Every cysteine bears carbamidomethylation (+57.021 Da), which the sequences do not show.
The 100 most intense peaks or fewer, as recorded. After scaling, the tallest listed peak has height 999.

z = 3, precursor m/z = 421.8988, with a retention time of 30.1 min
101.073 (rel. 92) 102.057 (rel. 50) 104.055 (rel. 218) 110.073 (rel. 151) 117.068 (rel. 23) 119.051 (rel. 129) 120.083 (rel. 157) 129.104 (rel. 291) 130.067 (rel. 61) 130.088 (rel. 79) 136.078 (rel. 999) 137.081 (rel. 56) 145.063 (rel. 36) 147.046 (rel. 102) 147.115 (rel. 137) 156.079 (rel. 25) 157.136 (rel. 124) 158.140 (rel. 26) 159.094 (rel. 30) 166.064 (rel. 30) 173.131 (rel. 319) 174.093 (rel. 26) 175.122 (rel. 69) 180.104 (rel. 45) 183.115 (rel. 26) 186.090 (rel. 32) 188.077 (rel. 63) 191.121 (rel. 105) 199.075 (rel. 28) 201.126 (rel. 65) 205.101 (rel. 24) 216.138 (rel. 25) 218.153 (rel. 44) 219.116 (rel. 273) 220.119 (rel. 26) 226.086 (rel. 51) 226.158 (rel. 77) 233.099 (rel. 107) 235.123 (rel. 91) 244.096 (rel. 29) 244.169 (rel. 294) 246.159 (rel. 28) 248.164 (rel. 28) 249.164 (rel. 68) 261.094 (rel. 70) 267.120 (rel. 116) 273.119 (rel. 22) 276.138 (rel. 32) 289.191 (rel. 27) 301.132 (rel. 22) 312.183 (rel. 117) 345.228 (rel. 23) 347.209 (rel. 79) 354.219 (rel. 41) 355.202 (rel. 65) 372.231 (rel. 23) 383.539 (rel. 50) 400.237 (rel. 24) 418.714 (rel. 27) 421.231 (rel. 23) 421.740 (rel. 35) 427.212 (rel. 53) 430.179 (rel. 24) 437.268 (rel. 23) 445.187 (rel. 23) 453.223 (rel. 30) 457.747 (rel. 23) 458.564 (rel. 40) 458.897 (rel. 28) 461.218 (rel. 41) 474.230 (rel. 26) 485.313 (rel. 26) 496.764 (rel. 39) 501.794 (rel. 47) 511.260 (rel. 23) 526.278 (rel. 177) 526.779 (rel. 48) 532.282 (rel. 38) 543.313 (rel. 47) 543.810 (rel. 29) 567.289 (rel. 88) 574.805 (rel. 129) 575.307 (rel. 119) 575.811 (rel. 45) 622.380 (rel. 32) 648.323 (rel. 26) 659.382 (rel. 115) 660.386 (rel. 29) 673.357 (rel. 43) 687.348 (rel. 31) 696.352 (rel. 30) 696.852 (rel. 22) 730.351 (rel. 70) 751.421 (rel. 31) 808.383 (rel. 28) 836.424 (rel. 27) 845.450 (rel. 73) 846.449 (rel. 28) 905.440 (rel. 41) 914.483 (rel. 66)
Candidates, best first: {"TVAFGEPSKEAK": "98%"}
Calculated mass: 1262.6507 Da
Precursor mass error: +18.9 ppm
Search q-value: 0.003
Precursor neutral mass: 1262.675 Da
Peak labels: 102.057 -> imm E, 120.083 -> imm F, 129.104 -> y1-H2O+, 130.088 -> y1-NH3+, 147.115 -> y1+, 173.131 -> a2+, 183.115 -> b2-H2O+, 201.126 -> b2+, 218.153 -> y2+, 244.169 -> a3+, 496.764 -> y9++, 532.282 -> y10++, 659.382 -> y6+, 660.386 -> y6+ 13C, 845.450 -> y8+, 846.449 -> y8+ 13C
Further peaks fit a co-eluting peptide: YMENPHYEHIQPK, 4+, precursor 422.21. Ions: 372.231 -> y3+, 485.313 -> y4+, 622.380 -> y5+, 751.421 -> y6+, 914.483 -> y7+

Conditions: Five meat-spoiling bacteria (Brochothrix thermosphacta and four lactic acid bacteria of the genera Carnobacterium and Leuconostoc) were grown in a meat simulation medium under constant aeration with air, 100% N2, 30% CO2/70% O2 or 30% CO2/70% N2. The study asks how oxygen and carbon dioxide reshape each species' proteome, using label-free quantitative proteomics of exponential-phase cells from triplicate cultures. Experimental condition: material: bacterial cells; medium: meat simulation medium; time: exponential growth phase. The digestion used trypsin. Acquisition details: instrument Q Exactive HF-X, fragmentation HCD.